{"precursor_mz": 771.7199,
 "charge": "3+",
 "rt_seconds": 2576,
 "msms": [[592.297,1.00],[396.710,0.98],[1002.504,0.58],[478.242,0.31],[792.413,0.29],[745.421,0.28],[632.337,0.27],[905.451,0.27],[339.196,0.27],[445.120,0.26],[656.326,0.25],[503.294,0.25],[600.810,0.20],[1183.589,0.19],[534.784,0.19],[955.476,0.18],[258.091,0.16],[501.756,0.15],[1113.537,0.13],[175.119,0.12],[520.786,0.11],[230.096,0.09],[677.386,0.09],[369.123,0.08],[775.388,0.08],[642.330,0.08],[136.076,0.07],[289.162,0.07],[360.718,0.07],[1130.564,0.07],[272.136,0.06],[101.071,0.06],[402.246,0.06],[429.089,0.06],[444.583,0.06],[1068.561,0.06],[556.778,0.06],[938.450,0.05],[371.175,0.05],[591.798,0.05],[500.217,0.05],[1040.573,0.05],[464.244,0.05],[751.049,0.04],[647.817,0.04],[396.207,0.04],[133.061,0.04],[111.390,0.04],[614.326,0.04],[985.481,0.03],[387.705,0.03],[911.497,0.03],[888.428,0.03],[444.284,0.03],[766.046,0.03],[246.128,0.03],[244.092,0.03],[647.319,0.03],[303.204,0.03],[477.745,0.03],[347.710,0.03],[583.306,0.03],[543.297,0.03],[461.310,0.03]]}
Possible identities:
- [+304.2054]-RTDDYLDQPC[+57.0215]LETINR - secure
Modified residues: an iTRAQ 8-plex tag on the N-terminus and carbamidomethylation on C10 | Monoisotopic mass: 2312.1374 Da | Precursor mass error: +0.2 ppm | Intensity explained: 83% | Bonds covered: 14 of 15 | Source protein: Rab GDP dissociation inhibitor alpha (Gdi1, P50398) | Protein positions: 193-208 | Measured neutral mass: 2312.138 Da | Cleavage: one end was not made by the enzyme | Order not shown by the fragments: T2-D3
Peaks accounted for: y1 at 175.119, y2 at 289.162, y3 at 402.246, y4 at 503.294, y5 at 632.337, y6 at 745.421, y7 at 905.451, y8 at 1002.504, y8++ at 501.756, y9 at 1130.564, b1 at 461.310, b3 at 677.386, b3++ at 339.196, b4 at 792.413, b4++ at 396.710, b5 at 955.476, b5++ at 478.242, b6 at 1068.561, b6++ at 534.784, b7 at 1183.589, b7++ at 592.297, b8++ at 656.326, y2-NH3 at 272.136, y5-H2O at 614.326, y7-NH3 at 888.428, y8-NH3 at 985.481, y9-NH3 at 1113.537, y9-H2O++ at 556.778, b4-NH3 at 775.388, b4-H2O++ at 387.705, b5-NH3 at 938.450, b8-H2O++ at 647.319, b8-NH3++ at 647.817, a6 at 1040.573, parent-NH3+++ at 766.046, int PC[+57.0215]-CO at 230.096, int DQ at 244.092, int PC[+57.0215] at 258.091, int PC[+57.0215]L at 371.175, int PC[+57.0215]LE at 500.217, imm Q at 101.071, imm Y at 136.076

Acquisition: The sample was sourced from Rattus rattus. Recorded for this sample: material: INS-1E insulinoma cells; strain: INS-1E. The proteins had been digested by trypsin. MS instrument: LTQ Orbitrap Velos | fragmentation: HCD.